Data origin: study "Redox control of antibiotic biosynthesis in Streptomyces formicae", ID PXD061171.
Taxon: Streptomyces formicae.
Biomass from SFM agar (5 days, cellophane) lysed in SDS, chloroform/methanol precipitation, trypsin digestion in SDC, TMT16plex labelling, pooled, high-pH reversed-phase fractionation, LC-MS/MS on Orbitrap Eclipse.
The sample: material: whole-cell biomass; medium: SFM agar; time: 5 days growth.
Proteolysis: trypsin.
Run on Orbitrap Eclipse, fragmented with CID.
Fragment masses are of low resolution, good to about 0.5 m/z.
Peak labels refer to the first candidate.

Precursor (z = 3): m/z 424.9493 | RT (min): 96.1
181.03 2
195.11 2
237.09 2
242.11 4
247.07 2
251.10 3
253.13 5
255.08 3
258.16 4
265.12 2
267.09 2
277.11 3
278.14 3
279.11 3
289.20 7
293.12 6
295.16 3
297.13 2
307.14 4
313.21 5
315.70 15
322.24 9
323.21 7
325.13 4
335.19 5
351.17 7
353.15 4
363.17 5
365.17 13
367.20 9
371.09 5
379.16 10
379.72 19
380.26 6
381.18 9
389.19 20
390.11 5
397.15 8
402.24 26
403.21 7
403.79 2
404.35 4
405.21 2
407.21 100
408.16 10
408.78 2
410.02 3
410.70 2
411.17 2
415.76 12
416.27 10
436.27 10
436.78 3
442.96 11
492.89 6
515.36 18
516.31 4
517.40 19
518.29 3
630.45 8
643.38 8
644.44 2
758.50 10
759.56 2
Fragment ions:
| m/z | ion |
|---|---|
| 289.20 | y2 |
| 402.24 | y3 |
| 515.36 | y4 |
| 258.16 | y4++ |
| 643.38 | y5 |
| 322.24 | y5++ |
| 517.40 | b2 |
| 630.45 | b3 |
| 315.70 | b3++ |
| 758.50 | b4 |
| 379.72 | b4++ |
| 436.27 | b5++ |
| 492.89 | b6++ |
| 403.21 | y3 iso1 |
| 516.31 | y4 iso1 |
| 518.29 | b2 iso1 |
| 644.44 | y5 iso1 |
| 759.56 | b4 iso1 |
Proposed sequence: [+304.2071]-VILQLLNR
P(correct): 0.99
Modified residues: a TMTpro tag on the N-terminus; Elemental formula: C52[13C]7H106N14[15N]2O14; Explained intensity: 35%; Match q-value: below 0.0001; Source protein: Adenosylhomocysteinase (ahcY, A0A291Q9P7); Precursor neutral mass: 1271.826 Da; Stretches of unproven order: V1-I2, N7-R8